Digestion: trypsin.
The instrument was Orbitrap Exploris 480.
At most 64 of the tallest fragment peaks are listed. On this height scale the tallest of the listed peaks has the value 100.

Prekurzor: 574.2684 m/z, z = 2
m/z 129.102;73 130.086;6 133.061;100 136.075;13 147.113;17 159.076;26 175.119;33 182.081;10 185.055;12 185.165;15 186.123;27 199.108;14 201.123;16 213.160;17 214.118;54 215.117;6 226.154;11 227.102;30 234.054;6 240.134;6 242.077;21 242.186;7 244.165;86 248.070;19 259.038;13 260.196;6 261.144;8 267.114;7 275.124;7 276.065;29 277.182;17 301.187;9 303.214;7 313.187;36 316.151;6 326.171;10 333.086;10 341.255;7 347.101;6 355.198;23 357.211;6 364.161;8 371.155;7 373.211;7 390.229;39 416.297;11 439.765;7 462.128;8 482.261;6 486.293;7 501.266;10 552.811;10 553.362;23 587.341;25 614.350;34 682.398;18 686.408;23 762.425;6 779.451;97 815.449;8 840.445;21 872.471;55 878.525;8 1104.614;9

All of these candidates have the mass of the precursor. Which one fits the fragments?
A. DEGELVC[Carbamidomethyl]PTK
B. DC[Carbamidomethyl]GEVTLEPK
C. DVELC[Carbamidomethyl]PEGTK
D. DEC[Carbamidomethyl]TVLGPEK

B = DC[Carbamidomethyl]GEVTLEPK. Matching the b and y ions to the spectrum gives 1 for A, 11 for B, 1 for C and 2 for D.

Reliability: near certain
Peak annotations: 129.102 = y1-H2O+; 130.086 = y1-NH3+; 147.113 = y1+; 226.154 = y2-H2O+; 244.165 = y2+; 248.070 = a2+; 276.065 = b2+; 333.086 = b3+; 347.101 = internal C[Carbamidomethyl]GE; 355.198 = y3-H2O+; 373.211 = y3+; 462.128 = b4+; 486.293 = y4+; 587.341 = y5+; 686.408 = y6+; 815.449 = y7+; 872.471 = y8+